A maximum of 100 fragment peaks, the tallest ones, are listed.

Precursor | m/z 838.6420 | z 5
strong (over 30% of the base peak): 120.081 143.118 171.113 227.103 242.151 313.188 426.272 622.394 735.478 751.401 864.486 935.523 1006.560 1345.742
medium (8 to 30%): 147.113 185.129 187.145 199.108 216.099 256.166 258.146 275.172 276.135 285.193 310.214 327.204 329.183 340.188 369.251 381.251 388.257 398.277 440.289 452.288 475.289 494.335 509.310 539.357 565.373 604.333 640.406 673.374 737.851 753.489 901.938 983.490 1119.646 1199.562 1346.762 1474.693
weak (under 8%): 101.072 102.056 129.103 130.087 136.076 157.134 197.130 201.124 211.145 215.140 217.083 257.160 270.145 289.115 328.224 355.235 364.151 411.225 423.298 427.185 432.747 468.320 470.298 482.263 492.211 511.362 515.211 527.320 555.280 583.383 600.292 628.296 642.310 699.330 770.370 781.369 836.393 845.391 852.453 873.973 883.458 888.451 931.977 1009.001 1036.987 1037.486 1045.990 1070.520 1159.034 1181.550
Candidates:
  AVAALLTIPEAEKSPLMSEFQSQISSNPELAAIFESIQK at M+1 (0.90)
Chemical formula: C187H303N45O61S
Monoisotopic mass: 4187.1712 Da
Share of listed intensity explained: 79%
Protein: Cullin-associated NEDD8-dissociated protein 1 (CAND1, Q86VP6)
Residues: 1179-1217
Taxon: Homo sapiens
Neutral mass: 4188.174 Da (M+1 peak)
Order taken from the database: A1-V2, P9-Q23, I24-N27, P28-E29
Annotation: 147.113 y1, 275.172 y2, 388.257 y3, 475.289 y4, 604.333 y5, 751.401 y6, 864.486 y7, 432.747 y7++, 935.523 y8, 1006.560 y9, 1119.646 y10, 1345.742 y12, 673.374 y12++, 873.973 y16++, 171.113 b2, 242.151 b3, 313.188 b4, 426.272 b5, 539.357 b6, 640.406 b7, 753.489 b8, 129.103 y1-H2O, 130.087 y1-NH3, 257.160 y2-H2O, 258.146 y2-NH3, 622.394 b7-H2O, 735.478 b8-H2O, 143.118 a2, 285.193 a4, 398.277 a5, 511.362 a6, 157.134 int AL-CO, 185.129 int AL, 187.145 int LT-CO, 197.130 int LT-H2O, 199.108 int PE-CO, 201.124 int IS, 211.145 int IP, 215.140 int LT, 216.099 int QS, 217.083 int SE, 227.103 int PE, 256.166 int AAL, 276.135 int FQ, 289.115 int SSN, 310.214 int LLT-H2O, 328.224 int LLT, 329.183 int AEK, 340.188 int IPE, 355.235 int VAAL, 364.151 int SEF, 369.251 int AALL, 411.225 int IPEA, 427.185 int PEAE, 482.263 int PELAA, 492.211 int SEFQ, 555.280 int PEAEK, 642.310 int PEAEKS, 101.072 immonium Q, 102.056 immonium E, 120.081 immonium F

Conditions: The sample was sourced from Homo sapiens. Conditions of this sample: material: kidney tissue; method: LC-MS/MS, Q Exactive HF. Protease: trypsin. For these spectra the fragmentation method was HCD.